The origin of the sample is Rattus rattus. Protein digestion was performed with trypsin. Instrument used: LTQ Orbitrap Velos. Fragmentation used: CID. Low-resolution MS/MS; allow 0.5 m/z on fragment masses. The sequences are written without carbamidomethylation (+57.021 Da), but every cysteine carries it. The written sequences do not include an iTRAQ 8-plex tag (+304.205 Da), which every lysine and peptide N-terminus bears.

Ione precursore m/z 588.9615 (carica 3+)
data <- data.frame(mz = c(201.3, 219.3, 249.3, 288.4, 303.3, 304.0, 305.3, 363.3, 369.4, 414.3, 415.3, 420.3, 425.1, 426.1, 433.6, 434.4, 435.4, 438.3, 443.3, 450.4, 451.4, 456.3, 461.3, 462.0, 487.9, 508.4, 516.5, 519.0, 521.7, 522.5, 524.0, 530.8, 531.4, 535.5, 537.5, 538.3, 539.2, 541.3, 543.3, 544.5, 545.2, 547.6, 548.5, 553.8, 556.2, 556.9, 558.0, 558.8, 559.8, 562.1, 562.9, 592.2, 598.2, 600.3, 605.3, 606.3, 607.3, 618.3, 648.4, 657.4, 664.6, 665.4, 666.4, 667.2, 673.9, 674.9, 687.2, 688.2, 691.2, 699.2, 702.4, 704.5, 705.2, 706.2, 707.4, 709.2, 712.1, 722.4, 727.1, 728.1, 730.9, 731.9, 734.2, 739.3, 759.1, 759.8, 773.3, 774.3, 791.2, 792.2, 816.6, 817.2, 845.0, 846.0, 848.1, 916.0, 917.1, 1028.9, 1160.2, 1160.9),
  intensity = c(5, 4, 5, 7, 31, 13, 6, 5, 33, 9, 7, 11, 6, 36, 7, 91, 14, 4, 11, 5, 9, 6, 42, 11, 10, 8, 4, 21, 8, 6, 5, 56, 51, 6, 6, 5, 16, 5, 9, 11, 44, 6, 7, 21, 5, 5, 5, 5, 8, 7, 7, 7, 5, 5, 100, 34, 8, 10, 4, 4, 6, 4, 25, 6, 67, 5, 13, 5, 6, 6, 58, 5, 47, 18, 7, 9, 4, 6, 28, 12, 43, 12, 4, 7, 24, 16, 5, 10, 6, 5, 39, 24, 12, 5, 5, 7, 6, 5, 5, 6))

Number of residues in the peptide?
The peptide is 14 residues long.

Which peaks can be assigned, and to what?
y3 +YIR = 451.4; y4 +G = 508.4; y5 +P = 605.3; y5^2+ = 303.3; y10^2+ = 530.8; y13^2+ +PSS = 666.4; b1 +E = 434.4; b2 +P = 531.4; b3 +S = 618.3; b4 +S = 705.2; b7^2+ +PDG = 487.9; b3-18 = 600.3; y7-17 or a5 = 774.3; b1 iso1 = 435.4; y5 iso1 = 606.3; b4 iso1 = 706.2

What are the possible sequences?
EPSSPDGGEPGYIR
Match probability: 99%